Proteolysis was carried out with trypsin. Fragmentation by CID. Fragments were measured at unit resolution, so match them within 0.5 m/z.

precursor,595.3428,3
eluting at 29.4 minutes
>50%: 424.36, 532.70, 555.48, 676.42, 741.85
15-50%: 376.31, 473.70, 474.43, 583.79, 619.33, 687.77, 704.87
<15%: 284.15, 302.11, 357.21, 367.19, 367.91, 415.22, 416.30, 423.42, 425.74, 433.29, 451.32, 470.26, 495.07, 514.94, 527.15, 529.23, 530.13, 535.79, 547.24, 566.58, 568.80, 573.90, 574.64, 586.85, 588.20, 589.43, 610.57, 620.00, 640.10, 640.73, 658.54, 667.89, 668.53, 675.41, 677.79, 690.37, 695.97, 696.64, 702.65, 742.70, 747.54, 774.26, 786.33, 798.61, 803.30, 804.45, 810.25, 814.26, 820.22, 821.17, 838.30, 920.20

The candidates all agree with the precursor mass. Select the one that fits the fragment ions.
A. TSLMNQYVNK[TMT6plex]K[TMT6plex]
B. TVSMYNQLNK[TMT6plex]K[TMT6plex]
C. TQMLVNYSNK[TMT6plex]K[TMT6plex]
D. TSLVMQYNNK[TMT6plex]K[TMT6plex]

The answer is A. Count the b and y ions that match: 15 for A, 5 for B, 6 for C and 8 for D.

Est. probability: 99%
Ions assigned: 284.15 -> b3-18 | 302.11 -> b3 | 376.31 -> y1 | 415.22 -> b4-18 | 424.36 -> y3^2 | 433.29 -> b4 | 473.70 -> y4^2 | 495.07 -> y8^3 | 532.70 -> y9^3 | 547.24 -> b5 | 555.48 -> y5^2 | 619.33 -> y6^2 | 675.41 -> b6 | 676.42 -> y7^2 | 695.97 -> b10-18^2 | 704.87 -> b10^2 | 741.85 -> y8^2 | 798.61 -> y9^2 | 838.30 -> b7